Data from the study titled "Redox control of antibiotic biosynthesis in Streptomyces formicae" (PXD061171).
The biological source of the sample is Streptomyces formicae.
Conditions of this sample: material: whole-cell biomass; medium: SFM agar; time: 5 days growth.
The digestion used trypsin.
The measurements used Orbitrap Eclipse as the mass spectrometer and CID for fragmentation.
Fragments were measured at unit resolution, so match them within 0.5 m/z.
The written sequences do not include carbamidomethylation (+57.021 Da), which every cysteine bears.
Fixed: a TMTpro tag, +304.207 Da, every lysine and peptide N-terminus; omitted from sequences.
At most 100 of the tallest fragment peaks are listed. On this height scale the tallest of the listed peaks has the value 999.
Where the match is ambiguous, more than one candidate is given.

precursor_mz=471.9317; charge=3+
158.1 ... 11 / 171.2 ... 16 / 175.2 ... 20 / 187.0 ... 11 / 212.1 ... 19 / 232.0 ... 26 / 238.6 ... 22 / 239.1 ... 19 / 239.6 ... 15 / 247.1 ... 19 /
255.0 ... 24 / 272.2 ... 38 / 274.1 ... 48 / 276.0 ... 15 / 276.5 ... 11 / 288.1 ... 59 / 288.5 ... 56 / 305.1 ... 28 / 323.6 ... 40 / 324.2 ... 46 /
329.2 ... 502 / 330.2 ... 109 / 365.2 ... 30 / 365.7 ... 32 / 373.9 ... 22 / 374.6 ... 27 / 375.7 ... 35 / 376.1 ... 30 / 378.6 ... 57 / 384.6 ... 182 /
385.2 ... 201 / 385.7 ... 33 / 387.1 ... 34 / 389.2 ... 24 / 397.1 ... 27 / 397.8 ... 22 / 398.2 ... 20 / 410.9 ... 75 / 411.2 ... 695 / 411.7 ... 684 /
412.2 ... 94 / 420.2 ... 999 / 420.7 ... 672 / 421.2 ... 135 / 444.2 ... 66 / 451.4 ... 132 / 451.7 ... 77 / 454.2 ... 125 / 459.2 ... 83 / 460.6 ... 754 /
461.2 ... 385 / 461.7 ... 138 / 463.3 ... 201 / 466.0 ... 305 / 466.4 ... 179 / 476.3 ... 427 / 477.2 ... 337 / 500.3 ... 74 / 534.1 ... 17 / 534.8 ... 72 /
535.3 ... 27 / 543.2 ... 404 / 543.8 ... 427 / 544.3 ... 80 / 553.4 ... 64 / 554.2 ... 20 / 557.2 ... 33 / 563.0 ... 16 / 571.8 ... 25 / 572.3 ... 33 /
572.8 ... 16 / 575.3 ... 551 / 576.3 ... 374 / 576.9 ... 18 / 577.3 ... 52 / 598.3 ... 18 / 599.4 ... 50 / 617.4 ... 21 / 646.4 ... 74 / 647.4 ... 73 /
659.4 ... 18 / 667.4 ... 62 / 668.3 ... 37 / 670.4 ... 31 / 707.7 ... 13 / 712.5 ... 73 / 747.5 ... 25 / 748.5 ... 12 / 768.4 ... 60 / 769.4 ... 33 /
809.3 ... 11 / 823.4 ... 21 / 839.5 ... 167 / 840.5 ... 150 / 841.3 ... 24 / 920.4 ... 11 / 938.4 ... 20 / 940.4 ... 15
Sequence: TFNTAVFGPR (99%)
PTMs: only the fixed ones | Formula: C59[13C]7H101N15[15N]2O17 | Calculated monoisotopic mass: 1412.7737 Da | Mass error: -0.3 ppm | Bond coverage: 8 of 9 | From protein: Peptidase S8/S53 domain-containing protein (KY5_5080, A0A291QEW0) | Residues: 903-912 | Organism: Streptomyces formicae | Precursor neutral mass: 1412.773 Da
Annotated peaks: 420.2: b5^2, 411.2: b5-18^2, 575.3: y5, 329.2: y3, 476.3: y4, 543.8: b7^2, 466.0: precursor-18^3, 384.6: b4^2, 839.5: b5, 459.2: y4-17, 646.4: y6, 553.4: b2, 667.4: b3, 768.4: b4, 272.2: y2, 769.4: b4 isotope, 747.5: y7, 175.2: y1, 748.5: y7 isotope